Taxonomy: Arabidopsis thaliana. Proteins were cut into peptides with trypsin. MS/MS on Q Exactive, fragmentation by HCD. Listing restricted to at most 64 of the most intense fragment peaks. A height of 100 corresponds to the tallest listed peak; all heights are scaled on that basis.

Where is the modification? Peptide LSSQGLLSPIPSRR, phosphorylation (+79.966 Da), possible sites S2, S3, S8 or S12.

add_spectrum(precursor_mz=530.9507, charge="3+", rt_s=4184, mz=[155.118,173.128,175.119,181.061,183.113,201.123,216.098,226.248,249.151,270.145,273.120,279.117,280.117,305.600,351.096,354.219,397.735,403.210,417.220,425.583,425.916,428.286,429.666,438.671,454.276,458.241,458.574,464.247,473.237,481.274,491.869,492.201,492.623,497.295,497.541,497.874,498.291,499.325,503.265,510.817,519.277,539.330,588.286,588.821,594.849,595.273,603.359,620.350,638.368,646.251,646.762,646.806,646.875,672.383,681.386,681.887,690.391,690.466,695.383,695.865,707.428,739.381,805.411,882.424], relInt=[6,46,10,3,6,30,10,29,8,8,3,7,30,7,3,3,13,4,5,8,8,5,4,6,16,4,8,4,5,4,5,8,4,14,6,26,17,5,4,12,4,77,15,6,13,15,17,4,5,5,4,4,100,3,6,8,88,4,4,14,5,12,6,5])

For y6++ at 403.210, y4 at 595.273 and y6 at 805.411, S12 gives a match and placement on S8 gives none. What is seen for b5 at 473.237, y4 at 595.273 and y6 at 805.411 fits S12 and does not fit S3. For b2 at 201.123, y4 at 595.273 and y12++ at 695.865, S12 gives a match and placement on S2 gives none. LSSQGLLSPIPS[Phospho]RR, modified at S12.

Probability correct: 99%
Assigned peaks:
173.128 a2
175.119 y1
183.113 b2-H2O
201.123 b2
216.098 SQ internal
249.151 y4-H3PO4++
270.145 b3-H2O
273.120 SQG internal
354.219 y6-H3PO4++
397.735 y7-H3PO4++
403.210 y6++
454.276 y8-H3PO4++
464.247 y12+++
473.237 b5
497.295 y4-H3PO4
498.291 precursor-H3PO4+++
503.265 y8++
510.817 y9-H3PO4++
539.330 y10-H3PO4++
595.273 y4
603.359 y11-H3PO4++
646.875 y12-H3PO4++
690.391 y13-H3PO4++
695.865 y12++
707.428 y6-H3PO4
739.381 y13++
805.411 y6